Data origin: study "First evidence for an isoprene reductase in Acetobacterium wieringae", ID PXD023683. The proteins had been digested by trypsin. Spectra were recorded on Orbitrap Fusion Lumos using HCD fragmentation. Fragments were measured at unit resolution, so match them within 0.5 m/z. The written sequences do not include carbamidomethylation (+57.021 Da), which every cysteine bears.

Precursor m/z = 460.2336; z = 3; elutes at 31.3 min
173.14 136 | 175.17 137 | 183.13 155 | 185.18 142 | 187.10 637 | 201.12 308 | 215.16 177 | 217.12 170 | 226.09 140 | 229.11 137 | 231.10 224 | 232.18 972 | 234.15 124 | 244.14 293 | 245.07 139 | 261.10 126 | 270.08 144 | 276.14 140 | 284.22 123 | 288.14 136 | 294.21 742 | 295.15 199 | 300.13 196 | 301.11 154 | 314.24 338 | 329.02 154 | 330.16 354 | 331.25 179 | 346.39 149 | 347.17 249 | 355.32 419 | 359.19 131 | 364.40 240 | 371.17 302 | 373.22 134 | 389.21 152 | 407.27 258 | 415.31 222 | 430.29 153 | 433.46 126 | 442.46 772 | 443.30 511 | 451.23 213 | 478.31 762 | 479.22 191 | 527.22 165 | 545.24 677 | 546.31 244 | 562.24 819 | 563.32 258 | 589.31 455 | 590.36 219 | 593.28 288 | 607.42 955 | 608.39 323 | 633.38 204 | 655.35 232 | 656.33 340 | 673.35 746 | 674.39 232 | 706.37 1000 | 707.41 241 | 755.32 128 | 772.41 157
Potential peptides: {"KDEGDQVEAIFK": "99%"}
PTMs: none | Molecular formula: C60H95N15O22 | Calculated monoisotopic mass: 1377.6776 Da | Mass error: +1.0 ppm
Fragment ions: 706.37 y_6 | 607.42 y_5 | 478.31 y_4 | 673.35 b_6 | 294.21 y_2 | 545.24 b_5 | 187.10 b_3++ | 608.39 y_5 isotope | 244.14 b_2 | 407.27 y_3 | 546.31 b_5 isotope | 707.41 y_6 isotope | 674.39 b_6 isotope | 451.23 b_8++ | 479.22 y_4 isotope | 527.22 b_5-H2O | 772.41 b_7 | 430.29 b_4 | 276.14 y_2-H2O | 226.09 b_2-H2O | 373.22 b_3